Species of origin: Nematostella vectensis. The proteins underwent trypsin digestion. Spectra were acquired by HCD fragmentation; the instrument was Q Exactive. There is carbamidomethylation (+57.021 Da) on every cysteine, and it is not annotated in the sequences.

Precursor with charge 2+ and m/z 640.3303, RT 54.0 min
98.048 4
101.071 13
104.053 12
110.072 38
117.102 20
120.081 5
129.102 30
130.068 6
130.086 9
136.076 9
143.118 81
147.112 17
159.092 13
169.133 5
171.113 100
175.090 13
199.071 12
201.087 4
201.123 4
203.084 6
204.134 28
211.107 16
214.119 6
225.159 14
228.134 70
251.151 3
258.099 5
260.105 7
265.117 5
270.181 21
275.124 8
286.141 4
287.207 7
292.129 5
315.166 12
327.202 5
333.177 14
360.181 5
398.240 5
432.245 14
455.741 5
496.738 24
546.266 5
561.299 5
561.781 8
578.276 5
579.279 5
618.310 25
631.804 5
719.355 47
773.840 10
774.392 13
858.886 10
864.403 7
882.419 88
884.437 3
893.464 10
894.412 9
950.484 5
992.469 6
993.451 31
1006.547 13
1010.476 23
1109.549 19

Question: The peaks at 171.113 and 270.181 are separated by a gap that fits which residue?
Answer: A difference of 99.068 is observed; it matches valine (V), residue mass 99.068.

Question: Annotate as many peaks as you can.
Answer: imm(Q) 101.071; y1-H2O 129.102; y1-NH3 130.086; imm(Y) 136.076; a2 143.118; y1 147.112; b2 171.113; y2 204.134; internal-VQ 228.134; internal-YT 265.117; b3 270.181; internal-GEV 286.141; internal-QY 292.129; y3-H2O 315.166; internal-VVQ 327.202; y3 333.177; y7^2+ 360.181; b4 398.240; y4 432.245; y9-H2O^2+ 496.738; b5 561.299; y6 618.310; y7 719.355; y8-H2O 864.403; y8 882.419; y9-H2O 992.469; y9-NH3 993.451; y9 1010.476; y10 1109.549

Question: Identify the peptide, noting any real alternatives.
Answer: AVVQYTGEVEGK
Assignment confidence: very high
Close rivals: nothing close

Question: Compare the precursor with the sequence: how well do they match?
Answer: Calculated m/z: 640.3301; error: +0.4 ppm.

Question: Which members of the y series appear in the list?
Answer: y1, y2, y3, y4, y6, y7, y8, y9 and y10.

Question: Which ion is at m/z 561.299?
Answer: The ion b5 gives the peak at m/z 561.299; it corresponds to the first 5 residues (AVVQY), charge 1+.